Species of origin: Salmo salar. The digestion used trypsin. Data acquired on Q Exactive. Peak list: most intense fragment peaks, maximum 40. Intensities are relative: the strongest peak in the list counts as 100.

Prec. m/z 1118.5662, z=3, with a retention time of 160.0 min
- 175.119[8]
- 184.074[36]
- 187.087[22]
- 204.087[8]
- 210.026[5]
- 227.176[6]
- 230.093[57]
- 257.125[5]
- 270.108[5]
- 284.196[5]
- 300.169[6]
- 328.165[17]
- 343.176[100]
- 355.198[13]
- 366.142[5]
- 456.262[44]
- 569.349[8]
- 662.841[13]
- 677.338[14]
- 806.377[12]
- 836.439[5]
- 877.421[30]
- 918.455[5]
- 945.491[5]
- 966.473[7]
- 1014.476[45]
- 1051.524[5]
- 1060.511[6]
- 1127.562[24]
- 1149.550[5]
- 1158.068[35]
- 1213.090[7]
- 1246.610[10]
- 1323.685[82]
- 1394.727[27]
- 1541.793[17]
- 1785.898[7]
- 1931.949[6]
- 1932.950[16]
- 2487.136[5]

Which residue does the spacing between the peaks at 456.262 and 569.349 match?
The observed gap, 113.087, agrees with the residue mass of leucine or isoleucine (L/I), 113.084.

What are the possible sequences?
{"(carb)-WLILNTQQPDGIFNEFAPVIHAEMTGNVR": "90%"}

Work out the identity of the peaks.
{"175.119": "y1", "227.176": "int LI", "230.093": "b1", "257.125": "int QQ", "270.108": "int PDG", "343.176": "b2", "456.262": "b3", "569.349": "b4", "677.338": "y6", "806.377": "y7", "877.421": "y8", "966.473": "y17(2+)", "1014.476": "y9", "1051.524": "y19(2+)", "1127.562": "y10", "1213.090": "y22-NH3(2+)", "1323.685": "y12", "1394.727": "y13", "1541.793": "y14", "1931.949": "y17"}

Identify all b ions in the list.
b1, b2, b3 and b4.

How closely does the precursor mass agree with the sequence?
A theoretical m/z of 1118.5627 puts the error at +3.1 ppm.

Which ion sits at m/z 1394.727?
Assignment for m/z 1394.727: y13, i.e. the last 13 residues (APVIHAEMTGNVR), charge 1+.